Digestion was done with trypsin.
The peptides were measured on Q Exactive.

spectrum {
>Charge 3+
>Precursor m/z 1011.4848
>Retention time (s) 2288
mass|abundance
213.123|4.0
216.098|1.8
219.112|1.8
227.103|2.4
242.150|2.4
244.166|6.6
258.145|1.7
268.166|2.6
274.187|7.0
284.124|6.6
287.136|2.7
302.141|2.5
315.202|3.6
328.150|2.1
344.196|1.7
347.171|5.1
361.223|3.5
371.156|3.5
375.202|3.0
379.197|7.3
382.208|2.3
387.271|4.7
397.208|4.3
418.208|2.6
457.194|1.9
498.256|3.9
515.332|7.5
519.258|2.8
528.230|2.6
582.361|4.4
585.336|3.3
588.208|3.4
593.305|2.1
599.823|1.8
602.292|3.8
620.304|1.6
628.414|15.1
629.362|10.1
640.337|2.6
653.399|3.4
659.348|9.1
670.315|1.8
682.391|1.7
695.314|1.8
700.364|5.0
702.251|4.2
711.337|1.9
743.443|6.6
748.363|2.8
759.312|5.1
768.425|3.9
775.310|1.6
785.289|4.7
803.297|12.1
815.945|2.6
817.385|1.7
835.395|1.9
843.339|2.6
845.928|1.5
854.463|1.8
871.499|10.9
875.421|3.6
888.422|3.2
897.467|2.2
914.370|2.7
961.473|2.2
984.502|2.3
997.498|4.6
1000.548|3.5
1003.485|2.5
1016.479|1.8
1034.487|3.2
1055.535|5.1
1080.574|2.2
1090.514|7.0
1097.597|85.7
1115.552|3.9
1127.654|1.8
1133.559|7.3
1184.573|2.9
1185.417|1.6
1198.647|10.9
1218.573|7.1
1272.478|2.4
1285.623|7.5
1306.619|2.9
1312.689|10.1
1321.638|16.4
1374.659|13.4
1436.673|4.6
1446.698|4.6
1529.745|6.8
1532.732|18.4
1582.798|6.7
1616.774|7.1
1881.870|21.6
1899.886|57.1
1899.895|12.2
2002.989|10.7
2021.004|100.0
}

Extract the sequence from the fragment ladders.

The uncharged mass of the precursor at m/z 1011.4848 (3+) is 3031.433 Da.

y fragments, read from the C-terminus, starting with one water and one proton (19.018):
y2 274.187: +255.169 = a gap (could be R + V, in either order)
y3 387.271: +113.084 = L/I
y4 515.332: +128.061 = Q
y5 628.414: +113.082 = L/I
y6 743.443: +115.029 = D
y7 871.499: +128.056 = Q
y8 1000.548: +129.049 = E
y9 1097.597: +97.049 = P
y10 1198.647: +101.050 = T
y11 1312.689: +114.042 = N
y13 1529.745: +217.056 = a gap (could be C(+57.02) + G, in either order)
y14 1616.774: +87.029 = S
y(n) 1899.886: +283.112 = an unread stretch
From the last y ion to the intact peptide (MH+): 1132.55 = an unread stretch

b ladder, read from the N-terminal end, beginning with a proton (1.007):
b2 219.112: +218.105 = a gap (could be A + F, in either order)
b3 347.171: +128.059 = Q
b4 418.208: +71.037 = A
b5 519.258: +101.050 = T
b6 620.304: +101.046 = T
b7 748.363: +128.059 = Q
b8 835.395: +87.032 = S
b10 1034.487: +199.092 = a gap (could be A + Q, in either order)
b11 1133.559: +99.072 = V

These steps get as far as [gap 218.105]QATTQS[gap 199.092]V[gap 283.112]S[gap 217.056]NTPEQDLQL[gap 255.169], leaving the gaps open. Leu and Ile weigh the same, so both are written L.

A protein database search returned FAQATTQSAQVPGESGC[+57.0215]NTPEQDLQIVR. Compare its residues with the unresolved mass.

218.105 = FA (calculated 218.106)
199.092 = AQ (calculated 199.096)
283.112 = PGE (calculated 283.117)
217.056 = GC[+57.0215] (calculated 217.052)
255.169 = VR (calculated 255.170)
Total: 3031.431 Da calculated, 3031.433 Da from the precursor.

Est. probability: 0.99
Identified fragments: {"216.098": "internal QS", "219.112": "b2+", "227.103": "internal PE", "274.187": "y2+", "284.124": "internal PGE", "287.136": "internal QSA", "328.150": "internal TPE", "347.171": "b3+", "371.156": "internal PGES", "382.208": "internal QVPG", "387.271": "y3+", "418.208": "b4+", "515.332": "y4+", "519.258": "b5+", "588.208": "internal PGESGC[+57.0215]", "599.823": "y10++", "602.292": "b6-H2O+", "620.304": "b6+", "628.414": "y5+", "743.443": "y6+", "748.363": "b7+", "817.385": "b8-H2O+", "835.395": "b8+", "871.499": "y7+", "888.422": "b9-H2O+", "1000.548": "y8+", "1016.479": "b10-H2O+", "1034.487": "b10+", "1080.574": "y9-NH3+", "1090.514": "y20-H2O++", "1097.597": "y9+", "1115.552": "b11-H2O+", "1133.559": "b11+", "1198.647": "y10+", "1312.689": "y11+", "1529.745": "y13+", "1616.774": "y14+", "1881.870": "y17-H2O+", "1899.886": "y17+"}
Likely co-fragmented peptide: ALGFVSAGVQSQTDGGAGLER (2+, m/z 1010.51): b3+ 242.150, y7+ 659.348, y9+ 875.421, y10+ 1003.485, y12+ 1218.573, y14+ 1374.659, y16+ 1532.732